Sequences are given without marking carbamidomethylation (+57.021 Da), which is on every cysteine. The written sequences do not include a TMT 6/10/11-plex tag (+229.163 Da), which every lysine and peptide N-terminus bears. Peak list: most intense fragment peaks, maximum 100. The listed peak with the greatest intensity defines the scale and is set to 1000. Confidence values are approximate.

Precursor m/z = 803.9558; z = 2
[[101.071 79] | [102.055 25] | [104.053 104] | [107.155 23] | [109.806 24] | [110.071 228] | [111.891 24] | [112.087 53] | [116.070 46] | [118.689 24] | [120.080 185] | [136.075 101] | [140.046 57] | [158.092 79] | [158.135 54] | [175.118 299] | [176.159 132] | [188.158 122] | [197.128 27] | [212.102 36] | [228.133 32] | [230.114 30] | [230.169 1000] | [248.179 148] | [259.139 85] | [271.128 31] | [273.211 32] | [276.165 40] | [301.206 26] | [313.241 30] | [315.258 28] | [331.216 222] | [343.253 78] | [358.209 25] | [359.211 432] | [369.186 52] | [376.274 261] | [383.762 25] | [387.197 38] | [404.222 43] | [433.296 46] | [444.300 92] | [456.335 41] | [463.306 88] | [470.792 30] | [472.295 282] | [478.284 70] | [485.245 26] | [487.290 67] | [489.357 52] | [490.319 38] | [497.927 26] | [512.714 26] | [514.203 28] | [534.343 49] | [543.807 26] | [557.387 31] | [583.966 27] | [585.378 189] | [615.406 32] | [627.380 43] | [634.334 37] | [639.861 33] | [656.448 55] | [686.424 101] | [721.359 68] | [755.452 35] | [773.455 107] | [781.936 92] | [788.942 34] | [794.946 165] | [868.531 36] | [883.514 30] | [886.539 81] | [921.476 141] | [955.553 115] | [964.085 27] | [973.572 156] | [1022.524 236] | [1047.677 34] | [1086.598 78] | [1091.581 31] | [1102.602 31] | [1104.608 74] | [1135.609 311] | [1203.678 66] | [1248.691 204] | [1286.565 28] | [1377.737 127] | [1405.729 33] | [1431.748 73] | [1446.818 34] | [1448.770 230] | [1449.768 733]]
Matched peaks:
y1 +R: 175.118
y2 +T: 276.165
y3 +Q: 404.222
y5 +MV: 634.334
y6 +S: 721.359
y8 +SL: 921.476
y9 +T: 1022.524
y10 +L: 1135.609
y11 +I: 1248.691
b1 +E: 359.211
b2 +I: 472.295
b3 +L: 585.378
b4 +T: 686.424
b5 +S: 773.455
b6 +L: 886.539
b7 +S: 973.572
b8 +M: 1104.608
b9 +V: 1203.678
y1-NH3: 158.092
y2-NH3: 259.139
y3-NH3: 387.197
b5-H2O: 755.452
b6-H2O: 868.531
b7-H2O: 955.553
b8-H2O: 1086.598
a1: 331.216
a2: 444.300
a3: 557.387
precursor-H2O^2: 794.946
int(QT-H2O): 212.102
int(VQ): 228.133
int(QT): 230.114
Q immonium: 101.071
E immonium: 102.055
M immonium: 104.053
R-NH3 immonium: 112.087
intact tag: 230.169
Proposed sequence: EILTSLSMVQTR (0.99)
Modifications: only the fixed ones | Calculated monoisotopic mass: 1605.8963 Da | Precursor error: +0.5 ppm | Bond coverage: 11 of 11 | Organism: Nematostella vectensis | Precursor neutral mass: 1605.897 Da | Order not shown by the fragments: none

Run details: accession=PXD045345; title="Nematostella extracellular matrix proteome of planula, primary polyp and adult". Sample from Nematostella vectensis. Sample details: material: decellularized mesoglea (extracellular matrix). Digested with trypsin. The mass spectrometer used for acquisition was Q Exactive.